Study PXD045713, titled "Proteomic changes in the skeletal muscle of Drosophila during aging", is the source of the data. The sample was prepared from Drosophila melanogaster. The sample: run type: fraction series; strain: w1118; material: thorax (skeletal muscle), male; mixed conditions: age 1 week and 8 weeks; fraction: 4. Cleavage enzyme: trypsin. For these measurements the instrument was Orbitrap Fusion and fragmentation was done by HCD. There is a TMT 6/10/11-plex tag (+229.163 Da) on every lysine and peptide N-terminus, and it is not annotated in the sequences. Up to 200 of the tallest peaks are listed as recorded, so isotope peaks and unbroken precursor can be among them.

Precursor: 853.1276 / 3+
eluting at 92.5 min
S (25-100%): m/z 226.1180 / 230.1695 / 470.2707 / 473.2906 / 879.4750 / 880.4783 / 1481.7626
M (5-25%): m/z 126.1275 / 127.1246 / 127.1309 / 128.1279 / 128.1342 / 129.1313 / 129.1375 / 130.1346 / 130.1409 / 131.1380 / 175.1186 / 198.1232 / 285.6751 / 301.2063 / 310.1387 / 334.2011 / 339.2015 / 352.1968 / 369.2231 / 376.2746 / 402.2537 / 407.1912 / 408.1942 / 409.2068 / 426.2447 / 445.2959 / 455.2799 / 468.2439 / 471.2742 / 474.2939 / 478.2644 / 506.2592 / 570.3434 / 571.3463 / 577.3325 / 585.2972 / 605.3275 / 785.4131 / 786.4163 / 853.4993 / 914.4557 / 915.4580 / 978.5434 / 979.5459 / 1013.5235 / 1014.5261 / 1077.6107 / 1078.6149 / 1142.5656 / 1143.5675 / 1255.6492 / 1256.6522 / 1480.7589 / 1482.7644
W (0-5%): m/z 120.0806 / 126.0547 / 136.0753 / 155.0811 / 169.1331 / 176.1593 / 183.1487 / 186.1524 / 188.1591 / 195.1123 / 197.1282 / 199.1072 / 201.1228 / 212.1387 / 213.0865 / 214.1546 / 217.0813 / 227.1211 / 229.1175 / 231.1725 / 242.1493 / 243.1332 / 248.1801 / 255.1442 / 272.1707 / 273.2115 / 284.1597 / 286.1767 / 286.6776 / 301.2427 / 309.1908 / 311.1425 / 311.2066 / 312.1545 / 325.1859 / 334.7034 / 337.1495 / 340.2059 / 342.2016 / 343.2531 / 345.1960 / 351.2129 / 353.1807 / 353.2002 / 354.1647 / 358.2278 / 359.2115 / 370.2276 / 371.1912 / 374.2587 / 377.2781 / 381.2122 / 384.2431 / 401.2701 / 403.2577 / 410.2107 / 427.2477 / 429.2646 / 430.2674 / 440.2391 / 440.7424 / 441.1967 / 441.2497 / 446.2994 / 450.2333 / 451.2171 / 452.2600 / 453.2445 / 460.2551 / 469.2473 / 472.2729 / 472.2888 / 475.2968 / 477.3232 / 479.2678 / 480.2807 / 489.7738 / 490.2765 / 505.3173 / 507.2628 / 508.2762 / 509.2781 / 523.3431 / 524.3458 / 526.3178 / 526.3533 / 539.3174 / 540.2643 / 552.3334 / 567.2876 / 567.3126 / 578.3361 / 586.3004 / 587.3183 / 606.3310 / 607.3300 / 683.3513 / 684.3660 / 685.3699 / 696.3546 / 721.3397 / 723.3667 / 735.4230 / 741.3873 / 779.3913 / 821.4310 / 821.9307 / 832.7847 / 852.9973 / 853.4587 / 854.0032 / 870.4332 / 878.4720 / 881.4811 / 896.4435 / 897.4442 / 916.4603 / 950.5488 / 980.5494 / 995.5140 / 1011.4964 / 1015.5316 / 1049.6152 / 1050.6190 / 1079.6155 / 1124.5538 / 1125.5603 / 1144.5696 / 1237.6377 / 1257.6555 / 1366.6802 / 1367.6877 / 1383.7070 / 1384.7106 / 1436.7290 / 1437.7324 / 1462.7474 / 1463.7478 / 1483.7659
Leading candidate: ATAPPPDVVPQIEVETVDTPPR [confident]
Modifications: only the fixed ones | Error: -1.1 ppm | Cleavages seen: 19 of 21 | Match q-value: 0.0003 | Protein: Cortactin (Cortactin, O96046) | Protein positions: 386-407 | Order not shown by the fragments: P5-D7
Peak annotations: 175.1186 is y1 | 272.1707 is y2 | 369.2231 is y3 | 470.2707 is y4 | 585.2972 is y5 | 684.3660 is y6 | 785.4131 is y7 | 914.4557 is y8 | 1013.5235 is y9 | 1142.5656 is y10 | 1255.6492 is y11 | 1383.7070 is y12 | 1480.7589 is y13 | 301.2063 is b1 | 402.2537 is b2 | 473.2906 is b3 | 570.3434 is b4 | 879.4750 is b7 | 978.5434 is b8 | 1077.6107 is b9 | 255.1442 is y2-NH3 | 351.2129 is y3-H2O | 352.1968 is y3-NH3 | 452.2600 is y4-H2O | 453.2445 is y4-NH3 | 567.2876 is y5-H2O | 896.4435 is y8-H2O | 995.5140 is y9-H2O | 1124.5538 is y10-H2O | 1237.6377 is y11-H2O | 1366.6802 is y12-NH3 | 683.3513 is y12-H2O++ | 1462.7474 is y13-H2O | 384.2431 is b2-H2O | 455.2799 is b3-H2O | 552.3334 is b4-H2O | 273.2115 is a1 | 374.2587 is a2 | 445.2959 is a3 | 950.5488 is a8 | 1049.6152 is a9 | 169.1331 is VP-CO internal | 195.1123 is PP internal | 197.1282 is VP internal | 198.1232 is PQ-CO internal | 199.1072 is TP internal | 201.1228 is TV internal | 213.0865 is PD internal | 214.1546 is QI-CO internal | 217.0813 is DT internal | 226.1180 is PQ internal | 229.1175 is EV internal | 242.1493 is QI internal | 243.1332 is IE internal | 310.1387 is PPD internal | 312.1545 is PDV internal | 325.1859 is VPQ internal | 339.2015 is PQI internal | 342.2016 is IEV internal | 353.1807 is QIE-H2O internal | 371.1912 is QIE internal | 407.1912 is PPPD internal | 409.2068 is PPDV internal | 468.2439 is PQIE internal | 506.2592 is PPPDV internal | 508.2762 is PPDVV internal | 567.3126 is PQIEV internal | 605.3275 is PPPDVV internal | 696.3546 is PQIEVE internal | 230.1695 is cleaved tag | 126.1275 is reporter ion | 127.1246 is reporter ion | 127.1309 is reporter ion | 128.1279 is reporter ion | 128.1342 is reporter ion | 129.1313 is reporter ion | 129.1375 is reporter ion | 130.1346 is reporter ion | 130.1409 is reporter ion | 131.1380 is reporter ion | 227.1211 is PQ internal isotope | 231.1725 is cleaved tag isotope | 311.1425 is PPD internal isotope | 340.2059 is PQI internal isotope | 353.2002 is y3-NH3 isotope | 370.2276 is y3 isotope | 403.2577 is b2 isotope | 408.1942 is PPPD internal isotope | 410.2107 is PPDV internal isotope | 446.2994 is a3 isotope | 469.2473 is PQIE internal isotope | 471.2742 is y4 isotope | 472.2729 is y4 2nd isotope | 474.2939 is b3 isotope | 475.2968 is b3 2nd isotope | 507.2628 is PPPDV internal isotope | 509.2781 is PPDVV internal isotope | 571.3463 is b4 isotope | 586.3004 is y5 isotope | 606.3310 is PPPDVV internal isotope | 607.3300 is PPPDVV internal 2nd isotope | 685.3699 is y6 isotope | 786.4163 is y7 isotope | 880.4783 is b7 isotope | 881.4811 is b7 2nd isotope | 897.4442 is y8-H2O isotope | 915.4580 is y8 isotope | 916.4603 is y8 2nd isotope | 979.5459 is b8 isotope | 980.5494 is b8 2nd isotope | 1014.5261 is y9 isotope | 1015.5316 is y9 2nd isotope | 1050.6190 is a9 isotope | 1078.6149 is b9 isotope | 1079.6155 is b9 2nd isotope | 1125.5603 is y10-H2O isotope | 1143.5675 is y10 isotope | 1144.5696 is y10 2nd isotope | 1256.6522 is y11 isotope | 1257.6555 is y11 2nd isotope | 1367.6877 is y12-NH3 isotope | 1384.7106 is y12 isotope | 1463.7478 is y13-H2O isotope | 1481.7626 is y13 isotope | 1482.7644 is y13 2nd isotope | 1483.7659 is y13 3rd isotope